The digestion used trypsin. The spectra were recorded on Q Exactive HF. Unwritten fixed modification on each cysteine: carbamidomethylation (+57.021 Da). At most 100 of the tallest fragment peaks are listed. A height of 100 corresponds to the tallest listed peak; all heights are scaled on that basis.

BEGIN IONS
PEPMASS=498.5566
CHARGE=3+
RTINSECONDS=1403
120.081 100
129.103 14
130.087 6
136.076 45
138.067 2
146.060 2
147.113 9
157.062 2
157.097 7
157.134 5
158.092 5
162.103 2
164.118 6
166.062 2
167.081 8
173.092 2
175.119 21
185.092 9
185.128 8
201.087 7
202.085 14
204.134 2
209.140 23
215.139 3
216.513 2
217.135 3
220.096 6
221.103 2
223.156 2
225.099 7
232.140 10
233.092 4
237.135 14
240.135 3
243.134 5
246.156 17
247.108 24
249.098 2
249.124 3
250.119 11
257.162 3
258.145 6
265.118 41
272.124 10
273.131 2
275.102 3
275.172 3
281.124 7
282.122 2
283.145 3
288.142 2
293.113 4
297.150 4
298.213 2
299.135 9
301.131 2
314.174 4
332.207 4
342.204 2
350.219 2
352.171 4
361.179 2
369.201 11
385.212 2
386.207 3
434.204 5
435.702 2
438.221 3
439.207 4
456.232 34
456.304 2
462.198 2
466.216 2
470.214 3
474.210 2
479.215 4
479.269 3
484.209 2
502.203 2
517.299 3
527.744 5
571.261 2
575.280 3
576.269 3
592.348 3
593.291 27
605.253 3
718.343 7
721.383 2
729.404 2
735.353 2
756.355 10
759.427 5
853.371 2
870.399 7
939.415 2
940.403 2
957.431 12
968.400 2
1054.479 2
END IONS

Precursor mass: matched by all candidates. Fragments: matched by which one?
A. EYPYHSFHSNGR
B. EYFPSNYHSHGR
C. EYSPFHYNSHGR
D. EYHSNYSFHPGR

EYFPSNYHSHGR, labeled B.

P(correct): 99%
Matched peaks:
| m/z | ion |
|---|---|
| 175.119 | y1 |
| 232.140 | y2 |
| 369.201 | y3 |
| 456.232 | y4 |
| 593.291 | y5 |
| 297.150 | y5^2+ |
| 756.355 | y6 |
| 870.399 | y7 |
| 435.702 | y7^2+ |
| 957.431 | y8 |
| 479.215 | y8^2+ |
| 1054.479 | y9 |
| 527.744 | y9^2+ |
| 293.113 | b2 |
| 158.092 | y1-NH3 |
| 352.171 | y3-NH3 |
| 438.221 | y4-H2O |
| 439.207 | y4-NH3 |
| 575.280 | y5-H2O |
| 576.269 | y5-NH3 |
| 288.142 | y5-H2O^2+ |
| 853.371 | y7-NH3 |
| 939.415 | y8-H2O |
| 940.403 | y8-NH3 |
| 470.214 | y8-H2O^2+ |
| 275.102 | b2-H2O |
| 265.118 | a2 |
| 157.097 | int. PS-CO |
| 167.081 | int. PS-H2O |
| 185.092 | int. PS |
| 225.099 | int. HS |
| 281.124 | int. PSN-H2O |
| 282.122 | int. SHG |
| 299.135 | int. PSN |
| 301.131 | int. YH |
| 462.198 | int. PSNY |
| 502.203 | int. SNYH |
| 120.081 | F immonium |
| 136.076 | Y immonium |